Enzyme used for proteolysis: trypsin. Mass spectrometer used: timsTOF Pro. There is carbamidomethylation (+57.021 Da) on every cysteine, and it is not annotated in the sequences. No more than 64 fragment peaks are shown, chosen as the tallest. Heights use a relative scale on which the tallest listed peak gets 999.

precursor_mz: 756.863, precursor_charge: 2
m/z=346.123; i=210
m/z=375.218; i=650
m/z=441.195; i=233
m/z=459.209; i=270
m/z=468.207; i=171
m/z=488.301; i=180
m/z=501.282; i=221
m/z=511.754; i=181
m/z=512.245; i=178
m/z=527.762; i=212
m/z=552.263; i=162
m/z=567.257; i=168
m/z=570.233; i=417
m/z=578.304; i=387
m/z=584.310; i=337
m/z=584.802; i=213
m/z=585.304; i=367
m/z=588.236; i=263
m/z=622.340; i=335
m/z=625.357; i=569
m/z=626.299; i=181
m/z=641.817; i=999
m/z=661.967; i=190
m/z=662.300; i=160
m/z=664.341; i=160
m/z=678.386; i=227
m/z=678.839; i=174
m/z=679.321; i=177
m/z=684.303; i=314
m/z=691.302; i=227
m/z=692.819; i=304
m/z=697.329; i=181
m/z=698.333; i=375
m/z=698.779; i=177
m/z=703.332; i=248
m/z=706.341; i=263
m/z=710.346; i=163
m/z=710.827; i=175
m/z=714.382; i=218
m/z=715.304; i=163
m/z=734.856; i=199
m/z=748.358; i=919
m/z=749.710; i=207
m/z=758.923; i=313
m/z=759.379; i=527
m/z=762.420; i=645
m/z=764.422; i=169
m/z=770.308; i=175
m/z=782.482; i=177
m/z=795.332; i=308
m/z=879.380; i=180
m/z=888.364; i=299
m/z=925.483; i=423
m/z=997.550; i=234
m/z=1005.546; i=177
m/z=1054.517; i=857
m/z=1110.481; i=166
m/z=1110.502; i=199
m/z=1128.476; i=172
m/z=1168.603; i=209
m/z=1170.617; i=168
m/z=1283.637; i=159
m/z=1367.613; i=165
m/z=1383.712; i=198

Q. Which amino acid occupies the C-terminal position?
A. Lysine, written K.

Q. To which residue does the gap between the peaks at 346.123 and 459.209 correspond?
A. The spacing of 113.086 matches leucine or isoleucine (L/I), whose residue mass is 113.084.

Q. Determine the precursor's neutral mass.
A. Evaluating 2 × (m/z − 1.00728) gives 1511.711 Da.

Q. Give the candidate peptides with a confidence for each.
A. TEDLEYHHLLDK, 99%

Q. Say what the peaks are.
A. 641.817 = y10(2+); 748.358 = parent-NH3(2+); 1054.517 = y8; 375.218 = y3; 762.420 = y6; 625.357 = y5; 925.483 = y7; 570.233 = b5-H2O; 584.310 = y9(2+); 888.364 = b7; 459.209 = b4; 588.236 = b5; 706.341 = y11(2+); 441.195 = b4-H2O; 527.762 = y8(2+); 346.123 = b3; 626.299 = b10(2+); 697.329 = y11-H2O(2+); 488.301 = y4

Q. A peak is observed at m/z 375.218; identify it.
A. m/z: 375.218 | Ion: y3 | Description: the last 3 residues (LDK), charge 1+

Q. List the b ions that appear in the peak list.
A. b3, b4, b5, b7 and b10.